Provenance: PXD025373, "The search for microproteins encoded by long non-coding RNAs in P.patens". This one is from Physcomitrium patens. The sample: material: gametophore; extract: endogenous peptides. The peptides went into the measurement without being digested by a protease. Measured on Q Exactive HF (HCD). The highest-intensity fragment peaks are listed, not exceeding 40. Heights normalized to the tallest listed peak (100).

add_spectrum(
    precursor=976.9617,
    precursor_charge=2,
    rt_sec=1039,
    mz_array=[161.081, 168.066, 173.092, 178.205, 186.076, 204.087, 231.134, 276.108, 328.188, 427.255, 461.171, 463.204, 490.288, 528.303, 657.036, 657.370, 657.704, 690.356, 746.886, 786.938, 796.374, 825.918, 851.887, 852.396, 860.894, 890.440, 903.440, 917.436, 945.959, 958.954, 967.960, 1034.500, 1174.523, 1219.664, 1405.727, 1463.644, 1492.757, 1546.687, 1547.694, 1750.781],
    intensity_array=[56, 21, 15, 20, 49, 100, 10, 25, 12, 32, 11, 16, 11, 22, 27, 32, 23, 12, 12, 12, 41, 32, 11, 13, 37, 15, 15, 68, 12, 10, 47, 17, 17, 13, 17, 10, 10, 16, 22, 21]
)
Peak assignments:
ion	m/z
y4	490.288
y10	1219.664
y12	1405.727
y13	1492.757
y13²⁺	746.886
y15²⁺	825.918
y16²⁺	890.440
b4	461.171
b13	1463.644
b14²⁺	796.374
b15²⁺	860.894
b16²⁺	917.436
b15-H2O²⁺	851.887
parent-H2O²⁺	967.960
b15-H2O²⁺ isotope	852.396
Top candidate: [Acetyl]-MEGTSGESETQRKKELT
Posterior probability: 0.99
Monoisotopic mass: 1951.9157 Da | Explained intensity: 36% | Cleavages seen: 9 of 16 | Source protein: HotDog ACOT-type domain-containing protein (LOC112282556, A0A2K1KLC9) | Protein's organism: Physcomitrium patens | Precursor neutral mass: 1951.909 Da | Order not fixed by the main ion series: G3-T4, G6-E7, S8-K13